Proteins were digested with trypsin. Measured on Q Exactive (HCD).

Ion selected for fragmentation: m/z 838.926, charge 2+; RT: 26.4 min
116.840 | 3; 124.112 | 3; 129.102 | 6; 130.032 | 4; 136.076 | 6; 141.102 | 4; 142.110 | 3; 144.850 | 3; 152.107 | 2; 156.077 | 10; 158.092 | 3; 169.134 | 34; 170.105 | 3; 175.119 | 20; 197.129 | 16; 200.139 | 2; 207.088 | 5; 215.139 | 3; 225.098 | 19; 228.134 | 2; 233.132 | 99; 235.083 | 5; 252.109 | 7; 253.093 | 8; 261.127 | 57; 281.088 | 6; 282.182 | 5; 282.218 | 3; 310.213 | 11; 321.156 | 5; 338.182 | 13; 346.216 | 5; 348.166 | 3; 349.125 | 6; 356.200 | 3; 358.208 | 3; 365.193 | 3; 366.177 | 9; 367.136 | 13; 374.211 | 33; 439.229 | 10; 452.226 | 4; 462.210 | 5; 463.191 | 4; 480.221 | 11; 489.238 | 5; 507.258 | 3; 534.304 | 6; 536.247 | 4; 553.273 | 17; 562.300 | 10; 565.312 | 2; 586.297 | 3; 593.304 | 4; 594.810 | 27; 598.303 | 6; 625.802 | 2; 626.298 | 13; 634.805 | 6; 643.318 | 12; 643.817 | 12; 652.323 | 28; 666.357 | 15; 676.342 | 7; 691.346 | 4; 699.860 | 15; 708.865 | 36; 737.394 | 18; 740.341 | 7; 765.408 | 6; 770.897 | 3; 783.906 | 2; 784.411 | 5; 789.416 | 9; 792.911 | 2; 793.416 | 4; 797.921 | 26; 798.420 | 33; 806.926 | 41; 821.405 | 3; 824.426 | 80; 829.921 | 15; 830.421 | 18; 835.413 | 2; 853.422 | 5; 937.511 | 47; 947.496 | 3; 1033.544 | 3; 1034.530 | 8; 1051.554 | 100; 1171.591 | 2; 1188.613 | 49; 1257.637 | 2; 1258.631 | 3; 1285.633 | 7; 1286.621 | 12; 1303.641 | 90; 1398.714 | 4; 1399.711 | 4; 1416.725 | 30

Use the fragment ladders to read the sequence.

The neutral mass calculated from the precursor m/z 838.926 and charge 2+ is 1675.837 Da.

The y ladder begins at 19.018 (water plus a proton) and is read from the C-terminus:
y1 175.119: +156.101 = R
y2 338.182: +163.063 = Y
y3 439.229: +101.047 = T
y4 553.273: +114.044 = N
y5 666.357: +113.084 = L/I
y6 737.394: +71.037 = A
y7 824.426: +87.032 = S
y8 937.511: +113.085 = L/I
y9 1051.554: +114.043 = N
y10 1188.613: +137.059 = H
y11 1303.641: +115.028 = possibly D
y12 1416.725: +113.084 = L/I
MH+ exceeds the last y ion by 260.12, corresponding to a gap that may be L/I + M(+15.99), or P + Y (this step gives no order)

The b series is read from the N-terminus and starts from a proton (1.007):
b2 261.127: +260.120 = a gap that may be L/I + M(+15.99), or P + Y (this step gives no order)
b3 374.211: +113.084 = L/I
b4 489.238: +115.027 = possibly D
b5 626.298: +137.060 = H
b6 740.341: +114.043 = N
b7 853.422: +113.081 = L/I

Together the steps give <260.120>L<115.027>HNLSALNTYR, with each open stretch written as its mass. Any L could be I.

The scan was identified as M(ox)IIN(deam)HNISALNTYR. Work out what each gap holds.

M(ox)I weighs 260.119, for the gap of 260.120.
N(deam) weighs 115.027, for the gap of 115.027.
Peptide mass: 1675.835 Da (calculated).

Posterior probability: 99%
Peak annotations:
136.076,imm Y
158.092,y1-NH3
175.119,y1
197.129,b2-CH4SO
200.139,int NI-CO
225.098,int N(deam)H-CO
228.134,int NI
233.132,a2
252.109,int HN
253.093,int N(deam)H
261.127,b2
310.213,b3-CH4SO
321.156,y2-NH3
338.182,y2
346.216,a3
356.200,b3-H2O
365.193,int HNI
366.177,int IN(deam)H
367.136,int N(deam)HN
374.211,b3
439.229,y3
452.226,int HNIS
480.221,int IN(deam)HN
489.238,b4
536.247,y4-NH3
553.273,y4
562.300,b5-CH4SO
586.297,y10-NH3^2
594.810,y10^2
598.303,a5
626.298,b5
643.318,y11-H2O^2
643.817,y11-H2O^2 isotope
652.323,y11^2
666.357,y5
676.342,b6-CH4SO
699.860,y12-H2O^2
708.865,y12^2
737.394,y6
740.341,b6
765.408,y13^2
806.926,p-CH4SO^2
824.426,y7
829.921,p-H2O^2
830.421,p-H2O^2 isotope
835.413,b7-H2O
853.422,b7
937.511,y8
947.496,b9-CH4SO
1033.544,y9-H2O
1034.530,y9-NH3
1051.554,y9
1171.591,y10-NH3
1188.613,y10
1285.633,y11-H2O
1286.621,y11-NH3
1303.641,y11
1398.714,y12-H2O
1399.711,y12-H2O isotope
1416.725,y12